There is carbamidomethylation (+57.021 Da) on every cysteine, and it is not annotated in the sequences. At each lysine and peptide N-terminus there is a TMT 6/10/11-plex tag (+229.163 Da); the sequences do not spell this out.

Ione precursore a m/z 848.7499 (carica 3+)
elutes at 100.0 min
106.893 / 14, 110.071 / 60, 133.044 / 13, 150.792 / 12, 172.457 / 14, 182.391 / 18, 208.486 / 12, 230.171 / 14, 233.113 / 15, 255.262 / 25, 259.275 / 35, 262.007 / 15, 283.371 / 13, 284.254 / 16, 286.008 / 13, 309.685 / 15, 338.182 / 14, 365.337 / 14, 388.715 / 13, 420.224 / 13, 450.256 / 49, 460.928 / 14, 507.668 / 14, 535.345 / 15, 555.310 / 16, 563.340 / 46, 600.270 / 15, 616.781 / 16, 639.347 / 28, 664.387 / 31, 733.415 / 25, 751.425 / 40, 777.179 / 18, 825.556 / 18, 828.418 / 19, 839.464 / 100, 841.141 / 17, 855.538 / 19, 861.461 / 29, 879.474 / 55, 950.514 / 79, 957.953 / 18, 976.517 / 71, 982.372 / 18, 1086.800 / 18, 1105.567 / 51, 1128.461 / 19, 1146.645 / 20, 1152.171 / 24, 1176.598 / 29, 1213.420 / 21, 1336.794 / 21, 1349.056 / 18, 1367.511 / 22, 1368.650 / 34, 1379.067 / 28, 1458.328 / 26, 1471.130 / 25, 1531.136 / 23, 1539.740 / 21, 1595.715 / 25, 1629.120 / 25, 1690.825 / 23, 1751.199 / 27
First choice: GYITSQACSGNAEHSLTTVYR (confidence 99%)
Modifications: only the fixed ones; Error: +0.1 ppm; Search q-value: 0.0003; Measured neutral mass: 2543.228 Da; Order not fixed by the main ion series: G1-Y2, C8-N11, S15-L16, T17-V19, Y20-R21
Peak labels: y2 338.182; y5 639.347; y7 839.464; y8 976.517; y9 1105.567; y10 1176.598; b2 450.256; b3 563.340; b4 664.387; b5 751.425; b6 879.474; b7 950.514; b11 1368.650; y3-NH3 420.224; b5-H2O 733.415; b6-H2O 861.461; a3 535.345; H immonium 110.071; C(cam) immonium 133.044; cleaved tag 230.171

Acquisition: The sample is from Mytilus galloprovincialis. Recorded for this sample: run type: fraction series; material: gills; mixed conditions: control, solvent control (acetone) and TDCPP 10 µg/L at 7 and 28 days; extract: high pH reversed-phase peptide fraction; fraction: fraction 6. Digestion protease: trypsin. Spectra were acquired on LTQ Orbitrap Elite.